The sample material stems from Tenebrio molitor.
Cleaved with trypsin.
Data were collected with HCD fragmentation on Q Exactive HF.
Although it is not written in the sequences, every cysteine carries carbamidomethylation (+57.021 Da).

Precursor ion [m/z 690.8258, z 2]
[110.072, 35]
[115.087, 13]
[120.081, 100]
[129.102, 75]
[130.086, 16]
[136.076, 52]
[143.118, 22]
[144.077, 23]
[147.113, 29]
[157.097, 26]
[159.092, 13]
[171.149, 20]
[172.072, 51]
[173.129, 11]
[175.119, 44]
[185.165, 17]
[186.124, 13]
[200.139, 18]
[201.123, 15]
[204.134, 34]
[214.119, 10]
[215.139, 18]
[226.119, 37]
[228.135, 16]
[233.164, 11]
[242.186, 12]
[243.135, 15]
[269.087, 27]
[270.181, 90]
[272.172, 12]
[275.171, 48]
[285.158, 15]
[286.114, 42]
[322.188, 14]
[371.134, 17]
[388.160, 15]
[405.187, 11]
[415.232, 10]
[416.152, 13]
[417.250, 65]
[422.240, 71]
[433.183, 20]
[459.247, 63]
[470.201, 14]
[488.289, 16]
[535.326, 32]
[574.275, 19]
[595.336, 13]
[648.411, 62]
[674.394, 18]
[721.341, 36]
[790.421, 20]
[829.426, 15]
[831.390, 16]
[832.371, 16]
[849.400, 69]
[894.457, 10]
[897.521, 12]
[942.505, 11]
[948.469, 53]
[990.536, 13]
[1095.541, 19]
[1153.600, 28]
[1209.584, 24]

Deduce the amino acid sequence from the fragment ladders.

With a charge of 2+, the precursor at m/z 690.8258 amounts to 1379.637 Da as a neutral molecule.

We read the y series from the C-terminus, starting from water plus a proton (19.018):
y1 175.119: +156.101 = R
y2 322.188: +147.069 = F
y3 459.247: +137.059 = H
y4 574.275: +115.028 = D
y5 721.341: +147.066 = F
y6 849.400: +128.059 = Q
y7 948.469: +99.069 = V
y8 1095.541: +147.072 = F
y9 1209.584: +114.043 = N
Delta (MH+ - last y): 171.06 = a gap consistent with G + N

b ladder, read from the N-terminal end, beginning with a proton (1.007):
b 172.072: +171.065 = a gap consistent with G + N
b 286.114: +114.042 = N
b 433.183: +147.069 = F

That gives <171.065>NFVQFDHFR; these steps do not settle the rest.

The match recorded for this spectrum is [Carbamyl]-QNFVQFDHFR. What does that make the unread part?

- [Carbamyl]-Q: calculated 171.064, observed 171.065
The whole peptide comes to 1379.637 Da, against 1379.637 measured.

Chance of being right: 0.90
What each peak is:
- 110.072: imm H
- 120.081: imm F
- 144.077: a1+
- 172.072: b1+
- 175.119: y1+
- 269.087: b2-NH3+
- 286.114: b2+
- 322.188: y2+
- 405.187: a3+
- 416.152: b3-NH3+
- 433.183: b3+
- 459.247: y3+
- 574.275: y4+
- 721.341: y5+
- 831.390: y6-H2O+
- 832.371: y6-NH3+
- 849.400: y6+
- 948.469: y7+
- 1095.541: y8+
- 1209.584: y9+